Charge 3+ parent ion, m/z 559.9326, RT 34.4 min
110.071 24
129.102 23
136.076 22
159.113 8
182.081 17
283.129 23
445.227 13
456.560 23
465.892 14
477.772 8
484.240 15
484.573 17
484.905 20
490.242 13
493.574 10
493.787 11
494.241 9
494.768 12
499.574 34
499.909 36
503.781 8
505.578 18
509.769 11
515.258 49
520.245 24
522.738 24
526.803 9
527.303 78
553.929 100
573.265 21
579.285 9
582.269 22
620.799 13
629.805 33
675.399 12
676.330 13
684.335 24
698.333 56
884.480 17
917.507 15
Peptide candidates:
1) SVGRDEREDITHTY (confidence 90%)
Modifications: none
Molecular formula: C69H108N22O27
Intensity explained: 47%
Bonds covered: 6 of 13
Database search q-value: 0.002
Protein: Protein-glutamine gamma-glutamyltransferase 2 (TGM2, P21980)
Taxon: Homo sapiens
Annotated peaks: 553.929 p-H2O+++ | 698.333 b12++ | 515.258 b5 | 629.805 b11++ | 522.738 b9++ | 110.071 Imm-H | 283.129 y2 | 136.076 Imm-Y | 582.269 y9++ | 573.265 y9-H2O++ | 182.081 y1 | 620.799 b11-H2O++ | 579.285 b10++ | 159.113 a2

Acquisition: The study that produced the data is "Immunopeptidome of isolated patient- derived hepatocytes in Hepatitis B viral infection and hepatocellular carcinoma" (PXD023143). The origin of the sample is Homo sapiens. Sample details: extract: HLA-I bound peptides (immunoprecipitation). The workflow contained no protease digestion step. The instrument was Orbitrap Fusion Lumos, and the fragmentation method was HCD.